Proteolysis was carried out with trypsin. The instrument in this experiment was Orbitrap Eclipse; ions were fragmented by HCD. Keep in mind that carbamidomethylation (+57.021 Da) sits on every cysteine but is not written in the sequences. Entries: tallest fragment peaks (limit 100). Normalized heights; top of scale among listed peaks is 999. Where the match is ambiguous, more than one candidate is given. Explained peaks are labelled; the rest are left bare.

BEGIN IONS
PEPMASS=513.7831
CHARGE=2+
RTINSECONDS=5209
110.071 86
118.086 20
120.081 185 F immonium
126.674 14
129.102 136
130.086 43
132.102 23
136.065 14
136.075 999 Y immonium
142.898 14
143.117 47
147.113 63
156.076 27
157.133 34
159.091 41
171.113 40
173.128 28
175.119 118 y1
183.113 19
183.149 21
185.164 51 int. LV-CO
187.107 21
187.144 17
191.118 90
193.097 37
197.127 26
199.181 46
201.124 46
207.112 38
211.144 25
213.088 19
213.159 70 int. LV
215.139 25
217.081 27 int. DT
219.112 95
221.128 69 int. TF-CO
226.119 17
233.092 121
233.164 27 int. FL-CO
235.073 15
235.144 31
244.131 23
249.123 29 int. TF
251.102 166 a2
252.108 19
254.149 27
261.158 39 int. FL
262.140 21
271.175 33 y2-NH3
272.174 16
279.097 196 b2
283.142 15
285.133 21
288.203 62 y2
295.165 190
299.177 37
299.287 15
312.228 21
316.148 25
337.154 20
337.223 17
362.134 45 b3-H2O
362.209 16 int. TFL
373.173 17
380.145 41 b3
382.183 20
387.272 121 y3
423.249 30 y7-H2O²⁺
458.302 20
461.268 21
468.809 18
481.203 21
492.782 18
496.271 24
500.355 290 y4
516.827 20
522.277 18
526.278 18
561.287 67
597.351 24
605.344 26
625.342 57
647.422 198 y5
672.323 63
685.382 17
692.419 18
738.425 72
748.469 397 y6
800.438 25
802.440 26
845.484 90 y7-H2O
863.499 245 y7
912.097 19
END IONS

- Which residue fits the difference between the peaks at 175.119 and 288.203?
  Difference 113.084, in line with leucine or isoleucine (L/I) (residue mass 113.084).

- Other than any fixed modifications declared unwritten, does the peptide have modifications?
  Nope.

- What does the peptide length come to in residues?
  8 residues in total.

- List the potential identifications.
  YDTFLVIR
Conf.: 0.99

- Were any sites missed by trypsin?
  No missed sites.